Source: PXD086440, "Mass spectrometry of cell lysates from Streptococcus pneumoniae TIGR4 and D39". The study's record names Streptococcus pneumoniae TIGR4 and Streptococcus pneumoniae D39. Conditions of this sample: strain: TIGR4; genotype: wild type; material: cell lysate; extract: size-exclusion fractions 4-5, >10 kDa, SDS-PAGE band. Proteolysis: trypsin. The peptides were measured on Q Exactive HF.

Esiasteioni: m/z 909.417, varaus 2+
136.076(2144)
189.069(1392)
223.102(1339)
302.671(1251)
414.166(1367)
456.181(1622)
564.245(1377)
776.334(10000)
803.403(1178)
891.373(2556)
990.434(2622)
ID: GMISYYLVDPDQDSSK (confidence 0.90)
Mods: none
Elemental formula: C79H120N18O29S
Theoretical neutral mass: 1816.8189 Da
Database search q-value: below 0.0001
Protein: Serine protease, subtilase family (SP_0641, A0A0H2UP55)
Position in protein: 1316-1331
Protein's organism: Streptococcus pneumoniae
Matched peaks: 136.08 imm(Y); 189.07 b2; 414.17 internal SYY; 776.33 y7; 891.37 y8; 990.43 y9